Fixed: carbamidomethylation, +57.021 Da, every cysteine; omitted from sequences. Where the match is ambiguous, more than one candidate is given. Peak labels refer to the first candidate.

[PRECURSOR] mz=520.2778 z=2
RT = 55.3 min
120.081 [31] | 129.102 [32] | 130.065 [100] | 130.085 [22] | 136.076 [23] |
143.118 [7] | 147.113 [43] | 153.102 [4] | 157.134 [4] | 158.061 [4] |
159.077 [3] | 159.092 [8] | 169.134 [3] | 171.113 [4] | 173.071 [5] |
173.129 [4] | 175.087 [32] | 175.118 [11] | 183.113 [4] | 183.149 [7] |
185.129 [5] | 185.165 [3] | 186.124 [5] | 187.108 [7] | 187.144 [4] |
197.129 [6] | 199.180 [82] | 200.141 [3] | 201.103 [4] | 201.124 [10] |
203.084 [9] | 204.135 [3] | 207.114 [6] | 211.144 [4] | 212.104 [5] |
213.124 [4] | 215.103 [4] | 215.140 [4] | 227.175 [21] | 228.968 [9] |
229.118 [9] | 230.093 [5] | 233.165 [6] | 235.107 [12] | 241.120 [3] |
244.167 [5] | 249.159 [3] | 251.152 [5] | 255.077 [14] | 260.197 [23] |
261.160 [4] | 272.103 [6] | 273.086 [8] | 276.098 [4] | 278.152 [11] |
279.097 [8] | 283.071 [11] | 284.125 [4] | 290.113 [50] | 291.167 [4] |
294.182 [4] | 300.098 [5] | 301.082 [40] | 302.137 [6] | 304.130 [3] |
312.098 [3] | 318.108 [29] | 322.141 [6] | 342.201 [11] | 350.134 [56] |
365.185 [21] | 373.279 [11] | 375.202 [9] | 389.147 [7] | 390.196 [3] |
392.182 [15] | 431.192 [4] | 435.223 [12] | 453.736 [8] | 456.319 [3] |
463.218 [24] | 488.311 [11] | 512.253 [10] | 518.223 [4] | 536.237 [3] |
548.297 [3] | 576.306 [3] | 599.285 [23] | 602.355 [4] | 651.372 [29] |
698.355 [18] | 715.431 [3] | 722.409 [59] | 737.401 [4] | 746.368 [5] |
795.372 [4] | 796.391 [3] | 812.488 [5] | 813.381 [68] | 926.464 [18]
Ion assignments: 199.18: a2 | 813.38: y7 | 147.11: y1 | 129.10: y1-H2O | 120.08: Imm-F | 599.29: y5 | 130.09: y1-NH3 | 227.18: b2 | 365.19: y3 | 926.46: y8 | 698.36: y6 | 278.15: y2 | 342.20: b3 | 512.25: y4 | 322.14: internal-SFS | 302.14: internal-DVS | 795.37: y7-H2O | 284.13: internal-DVS-H2O | 304.13: internal-SFS-H2O
Putative peptide: LLDVSFSMK - 99%
Theoretical neutral mass: 1038.5420 Da
Precursor mass error: -0.9 ppm
Backbone bonds with an ion: 8 of 8
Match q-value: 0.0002
Precursor neutral mass: 1038.541 Da
Residues whose order the peaks leave open: none

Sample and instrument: Sample details: organism: Metallosphaera javensis; material: whole cells; treatment: none (host monoculture). Proteolytic enzyme: trypsin. Spectra were acquired by HCD fragmentation; the instrument was Orbitrap Exploris 480.